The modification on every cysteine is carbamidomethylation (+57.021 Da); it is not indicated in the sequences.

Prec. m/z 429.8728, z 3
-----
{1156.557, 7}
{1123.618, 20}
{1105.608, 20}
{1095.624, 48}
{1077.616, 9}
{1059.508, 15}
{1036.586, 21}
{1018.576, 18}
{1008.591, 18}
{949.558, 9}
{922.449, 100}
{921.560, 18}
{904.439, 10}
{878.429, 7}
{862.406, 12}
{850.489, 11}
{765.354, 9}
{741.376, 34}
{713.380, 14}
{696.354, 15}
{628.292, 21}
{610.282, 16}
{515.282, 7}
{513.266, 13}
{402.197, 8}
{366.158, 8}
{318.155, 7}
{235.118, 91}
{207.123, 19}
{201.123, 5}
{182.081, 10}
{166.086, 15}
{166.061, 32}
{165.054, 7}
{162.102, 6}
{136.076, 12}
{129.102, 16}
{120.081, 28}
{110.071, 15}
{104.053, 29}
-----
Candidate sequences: {"MPHPETGKDLY": "99%"}
Mods: none
Molecular formula: C57H86N14O18S
Theoretical neutral mass: 1286.5965 Da
Mass error: +0.0 ppm
Explained intensity: 34%
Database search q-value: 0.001
Protein match: Bifunctional 3'-phosphoadenosine 5'-phosphosulfate synthase 1 (PAPSS1, O43252)
Position in protein: 527-537
Stretches of unproven order: P4-E5, T6-L10
Annotation:
-----
{1156.557, 7} "y10"
{1123.618, 20} "?"
{1105.608, 20} "?"
{1095.624, 48} "?"
{1077.616, 9} "?"
{1059.508, 15} "y9"
{1036.586, 21} "?"
{1018.576, 18} "?"
{1008.591, 18} "?"
{949.558, 9} "?"
{922.449, 100} "y8"
{921.560, 18} "?"
{904.439, 10} "y8-H2O"
{878.429, 7} "?"
{862.406, 12} "?"
{850.489, 11} "?"
{765.354, 9} "?"
{741.376, 34} "?"
{713.380, 14} "?"
{696.354, 15} "y6"
{628.292, 21} "int(PETGKD)"
{610.282, 16} "?"
{515.282, 7} "?"
{513.266, 13} "int(PETGK)"
{402.197, 8} "int(TGKD)"
{366.158, 8} "b3"
{318.155, 7} "?"
{235.118, 91} "?"
{207.123, 19} "?"
{201.123, 5} "?"
{182.081, 10} "y1"
{166.086, 15} "?"
{166.061, 32} "?"
{165.054, 7} "?"
{162.102, 6} "?"
{136.076, 12} "immonium Y"
{129.102, 16} "?"
{120.081, 28} "?"
{110.071, 15} "immonium H"
{104.053, 29} "immonium M"
-----

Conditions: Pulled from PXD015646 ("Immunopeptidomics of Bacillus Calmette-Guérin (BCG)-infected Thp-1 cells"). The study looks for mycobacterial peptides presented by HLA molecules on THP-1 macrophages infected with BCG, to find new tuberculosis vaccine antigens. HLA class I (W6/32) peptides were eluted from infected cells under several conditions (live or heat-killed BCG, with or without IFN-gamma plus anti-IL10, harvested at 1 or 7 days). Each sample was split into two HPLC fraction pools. Conditions of this sample: organism: Homo sapiens infected with Mycobacterium bovis BCG; strain: THP-1; material: macrophage-like cells (PMA-differentiated); treatment: infection with BCG-GFP; extract: HLA class I-bound peptides (W6/32 immunoprecipitation); fraction: pooled odd HPLC fractions. Protease treatment was omitted before the peptides were measured. For these measurements the instrument was Orbitrap Fusion Lumos.